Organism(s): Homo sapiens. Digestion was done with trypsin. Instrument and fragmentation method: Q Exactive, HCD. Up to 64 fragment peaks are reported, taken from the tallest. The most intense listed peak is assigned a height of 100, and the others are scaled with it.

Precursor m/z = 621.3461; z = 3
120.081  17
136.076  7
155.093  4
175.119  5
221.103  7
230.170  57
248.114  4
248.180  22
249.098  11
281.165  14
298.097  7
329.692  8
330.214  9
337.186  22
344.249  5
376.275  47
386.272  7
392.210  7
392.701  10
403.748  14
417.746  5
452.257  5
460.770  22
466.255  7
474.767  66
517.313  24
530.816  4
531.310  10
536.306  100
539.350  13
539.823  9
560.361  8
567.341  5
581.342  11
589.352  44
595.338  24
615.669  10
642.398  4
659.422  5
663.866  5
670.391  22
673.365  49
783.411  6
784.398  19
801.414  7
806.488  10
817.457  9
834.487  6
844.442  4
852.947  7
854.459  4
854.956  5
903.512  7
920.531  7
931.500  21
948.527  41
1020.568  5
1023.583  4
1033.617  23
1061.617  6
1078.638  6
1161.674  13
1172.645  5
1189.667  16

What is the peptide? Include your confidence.
[TMT6plex]-RLGMFNIQHC[Carbamidomethyl]K[TMT6plex]
ID confidence: 0.99

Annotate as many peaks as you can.
376.275 is y1, 536.306 is y2, 673.365 is y3, 337.186 is y3++, 386.272 is b1, 834.487 is b5, 417.746 is b5++, 948.527 is b6, 474.767 is b6++, 1061.617 is b7, 531.310 is b7++, 1189.667 is b8, 595.338 is b8++, 663.866 is b9++, 783.411 is y4-H2O, 784.398 is y4-NH3, 392.701 is y4-NH3++, 539.350 is b3-NH3, 670.391 is b4-NH3, 817.457 is b5-NH3, 931.500 is b6-NH3, 466.255 is b6-NH3++, 1172.645 is b8-NH3, 806.488 is a5, 920.531 is a6, 1033.617 is a7, 1161.674 is a8, 615.669 is parent-NH3+++, 298.097 is internal HC[Carbamidomethyl], 120.081 is imm(F), 230.170 is whole tag

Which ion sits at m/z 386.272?
m/z 386.272 is identified as b1, representing the first residue (R), charge 1+.